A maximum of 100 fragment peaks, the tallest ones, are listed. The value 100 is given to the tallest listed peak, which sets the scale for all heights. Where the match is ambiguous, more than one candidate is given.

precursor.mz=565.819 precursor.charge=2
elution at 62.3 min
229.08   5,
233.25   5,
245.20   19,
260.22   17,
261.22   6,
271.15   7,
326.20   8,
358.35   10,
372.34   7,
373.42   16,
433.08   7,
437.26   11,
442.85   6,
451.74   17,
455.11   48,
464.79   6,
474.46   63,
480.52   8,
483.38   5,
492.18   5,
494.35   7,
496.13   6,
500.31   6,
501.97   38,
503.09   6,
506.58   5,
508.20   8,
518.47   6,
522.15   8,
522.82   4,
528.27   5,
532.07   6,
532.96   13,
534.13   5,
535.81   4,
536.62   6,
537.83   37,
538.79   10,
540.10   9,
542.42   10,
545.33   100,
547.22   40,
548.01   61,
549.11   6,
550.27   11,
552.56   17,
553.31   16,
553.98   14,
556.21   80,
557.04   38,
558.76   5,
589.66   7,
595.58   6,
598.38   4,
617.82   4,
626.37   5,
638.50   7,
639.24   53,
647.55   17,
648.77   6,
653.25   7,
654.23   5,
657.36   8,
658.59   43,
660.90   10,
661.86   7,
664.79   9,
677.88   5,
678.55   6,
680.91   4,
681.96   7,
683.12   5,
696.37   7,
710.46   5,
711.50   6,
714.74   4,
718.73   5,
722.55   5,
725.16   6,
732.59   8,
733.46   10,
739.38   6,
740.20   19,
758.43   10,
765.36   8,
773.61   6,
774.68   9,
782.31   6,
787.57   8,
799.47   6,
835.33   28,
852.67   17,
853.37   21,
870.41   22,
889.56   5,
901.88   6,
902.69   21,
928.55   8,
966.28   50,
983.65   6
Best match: EVN[Deamidated]ELATILK (confidence 0.99)
Modifications: deamidation on N3; Elemental formula: C50H87N11O18; Matched intensity: 21%; Backbone bonds with an ion: 7 of 9; Protein match: Large ribosomal subunit protein bL12 (rplL, Q8A468); Protein positions: 18-27; Observed mass: 1129.623 Da; Order not shown by the fragments: E1-V2, L9-K10
Peaks accounted for: 545.33: y5; 474.46: y4; 658.59: y6; 902.69: y8; 260.22: y2; 373.42: y3; 758.43: b7; 787.57: y7; 657.36: b6; 326.20: b3-H2O; 983.65: y9-H2O

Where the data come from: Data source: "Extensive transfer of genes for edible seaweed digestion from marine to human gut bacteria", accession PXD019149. Sample: Bacteroides thetaiotaomicron. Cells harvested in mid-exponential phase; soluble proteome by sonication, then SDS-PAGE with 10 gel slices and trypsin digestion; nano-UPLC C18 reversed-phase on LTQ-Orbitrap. Experimental condition: strain: 3731. The protease used was trypsin. Mass spectrometer: LTQ Orbitrap Classic. Fragmentation method: CID. Low-resolution MS/MS; allow 0.5 m/z on fragment masses.